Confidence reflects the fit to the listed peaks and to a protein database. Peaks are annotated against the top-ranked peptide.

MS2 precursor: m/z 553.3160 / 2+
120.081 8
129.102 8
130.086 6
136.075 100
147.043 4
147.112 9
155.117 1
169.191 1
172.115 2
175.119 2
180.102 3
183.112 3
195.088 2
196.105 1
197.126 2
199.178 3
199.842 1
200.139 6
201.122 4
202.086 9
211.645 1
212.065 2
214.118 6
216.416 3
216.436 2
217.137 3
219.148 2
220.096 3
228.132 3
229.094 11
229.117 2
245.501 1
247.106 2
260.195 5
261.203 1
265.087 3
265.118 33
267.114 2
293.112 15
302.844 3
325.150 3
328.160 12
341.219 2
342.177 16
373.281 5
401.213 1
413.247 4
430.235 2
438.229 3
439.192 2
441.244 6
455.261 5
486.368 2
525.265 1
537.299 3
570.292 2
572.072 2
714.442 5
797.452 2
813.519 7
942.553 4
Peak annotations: 147.112: y1 +K, 260.195: y2 +L, 373.281: y3 +L, 486.368: y4 +L, 714.442: y6 +NN, 813.519: y7 +V, 942.553: y8 +E, 293.112: b2 +YE, 129.102: y1-H2O, 130.086: y1-NH3, 265.118: a2, 200.139: int NL-CO, 201.122: int EV-CO, 214.118: int VN, 228.132: int NL, 229.094: int NN, 229.117: int EV, 328.160: int VNN, 341.219: int NLL, 342.177: int NNL, 441.244: int VNNL, 455.261: int NNLL, 136.075: imm(Y)
Best candidate: YEVNNLLLK
Est. probability: 0.99
Next best: -
Calculated monoisotopic mass: 1104.6179 Da
Error: -0.4 ppm
Species: Proteus mirabilis

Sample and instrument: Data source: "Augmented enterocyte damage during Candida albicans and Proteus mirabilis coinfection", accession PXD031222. Species in the dataset: Candida albicans and Proteus mirabilis HI4320. The sample: strain: HI4320; medium: KBM cell culture medium; treatment: none (unconditioned medium); time: 5 h. Protease: trypsin. The instrument in this experiment was Q Exactive HF.